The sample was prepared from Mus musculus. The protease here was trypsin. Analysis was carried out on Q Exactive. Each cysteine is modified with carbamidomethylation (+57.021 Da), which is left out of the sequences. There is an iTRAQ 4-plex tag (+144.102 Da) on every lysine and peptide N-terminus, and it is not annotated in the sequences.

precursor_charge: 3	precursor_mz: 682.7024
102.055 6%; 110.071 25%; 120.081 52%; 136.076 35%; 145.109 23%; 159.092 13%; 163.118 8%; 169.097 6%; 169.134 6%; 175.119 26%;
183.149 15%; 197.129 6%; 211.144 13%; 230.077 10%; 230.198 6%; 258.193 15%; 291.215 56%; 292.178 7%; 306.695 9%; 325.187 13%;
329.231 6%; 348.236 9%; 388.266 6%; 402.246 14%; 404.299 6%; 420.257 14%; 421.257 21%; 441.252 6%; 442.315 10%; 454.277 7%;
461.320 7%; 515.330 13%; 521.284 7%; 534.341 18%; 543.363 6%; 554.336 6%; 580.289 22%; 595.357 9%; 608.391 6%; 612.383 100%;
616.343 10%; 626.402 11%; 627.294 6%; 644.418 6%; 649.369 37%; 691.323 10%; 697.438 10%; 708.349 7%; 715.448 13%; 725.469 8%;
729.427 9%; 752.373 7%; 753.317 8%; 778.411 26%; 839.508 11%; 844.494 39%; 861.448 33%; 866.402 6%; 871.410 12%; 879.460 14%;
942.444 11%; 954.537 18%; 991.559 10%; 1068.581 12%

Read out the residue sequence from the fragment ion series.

With a charge of 3+, the precursor at m/z 682.7024 amounts to 2045.085 Da as a neutral molecule.

y fragments, read from the C-terminus, starting with one water and one proton (19.018):
y1 175.119: +156.101 = R
y3 402.246: +227.127 = maybe A + R, or L/I + N, or Q + V; order not shown
y4 515.330: +113.084 = L/I
y5 612.383: +97.053 = P
y6 725.469: +113.086 = L/I
y7 839.508: +114.039 = N
y8 954.537: +115.029 = D
y9 1068.581: +114.044 = N
Last y ion to MH+: 977.51 = a gap, not read here

b ladder (N-terminus first), start = proton (1.007):
b1 258.193: +257.186 = L/I with the terminal +144.10
b2 421.257: +163.064 = Y
b3 534.341: +113.084 = L/I
b4 649.369: +115.028 = D
b5 778.411: +129.042 = E
b6 879.460: +101.049 = T

From b 879.460, y 1068.581 and the neutral mass: 99.06 = V

The steps fix LYLDETVNDNLPL[227.127 Da]R, where a mass stands for residues that they leave open. Mass does not tell L from I, so L stands for either.

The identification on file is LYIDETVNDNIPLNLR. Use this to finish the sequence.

NL weighs 227.127, for the gap of 227.127.
Total: 2045.092 Da calculated, 2045.085 Da from the precursor.

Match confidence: 99%
Fragment annotation:
- y_1, 175.119
- y_3, 402.246
- y_4, 515.330
- y_5, 612.383
- y_5(2+), 306.695
- y_6, 725.469
- y_7, 839.508
- y_7(2+), 420.257
- y_8, 954.537
- y_9, 1068.581
- b_1, 258.193
- b_2, 421.257
- b_3, 534.341
- b_4, 649.369
- b_5, 778.411
- b_6, 879.460
- y_5-NH3, 595.357
- b_6-H2O, 861.448
- a_1, 230.198
- int(IP-CO), 183.149
- int(IP), 211.144
- int(ND), 230.077
- int(NIP), 325.187
- imm. E, 102.055
- imm. Y, 136.076
- tag ion, 145.109